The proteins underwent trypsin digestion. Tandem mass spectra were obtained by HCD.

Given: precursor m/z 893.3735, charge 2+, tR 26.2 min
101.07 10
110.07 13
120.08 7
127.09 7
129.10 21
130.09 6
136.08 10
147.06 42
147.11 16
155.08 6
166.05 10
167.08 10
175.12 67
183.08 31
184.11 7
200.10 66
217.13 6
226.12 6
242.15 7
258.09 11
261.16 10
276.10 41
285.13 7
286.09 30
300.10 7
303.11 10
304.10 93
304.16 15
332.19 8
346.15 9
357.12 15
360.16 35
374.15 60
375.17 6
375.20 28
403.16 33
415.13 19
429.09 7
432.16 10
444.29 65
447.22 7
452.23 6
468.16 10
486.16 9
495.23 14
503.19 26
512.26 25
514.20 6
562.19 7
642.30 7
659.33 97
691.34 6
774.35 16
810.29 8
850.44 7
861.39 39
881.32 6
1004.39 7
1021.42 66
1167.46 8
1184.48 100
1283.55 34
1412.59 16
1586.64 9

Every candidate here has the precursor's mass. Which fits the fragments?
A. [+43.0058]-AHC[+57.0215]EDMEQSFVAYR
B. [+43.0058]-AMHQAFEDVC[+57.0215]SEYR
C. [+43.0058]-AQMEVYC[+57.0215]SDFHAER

Best fit: C
Compare the matched b and y ions: 1 for A, 1 for B and 13 for C.

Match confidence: near certain
Marked peaks:
| m/z | ion |
|---|---|
| 101.07 | immonium Q |
| 110.07 | immonium H |
| 120.08 | immonium F |
| 136.08 | immonium Y |
| 175.12 | y1 |
| 285.13 | int FH |
| 304.16 | y2 |
| 346.15 | a3 |
| 357.12 | b3-NH3 |
| 374.15 | b3 |
| 375.20 | y3 |
| 486.16 | b4-NH3 |
| 495.23 | y4-NH3 |
| 503.19 | b4 |
| 512.26 | y4 |
| 642.30 | y5-NH3 |
| 659.33 | y5 |
| 774.35 | y6 |
| 861.39 | y7 |
| 1004.39 | y8-NH3 |
| 1021.42 | y8 |
| 1167.46 | y9-NH3 |
| 1184.48 | y9 |
| 1283.55 | y10 |
| 1412.59 | y11 |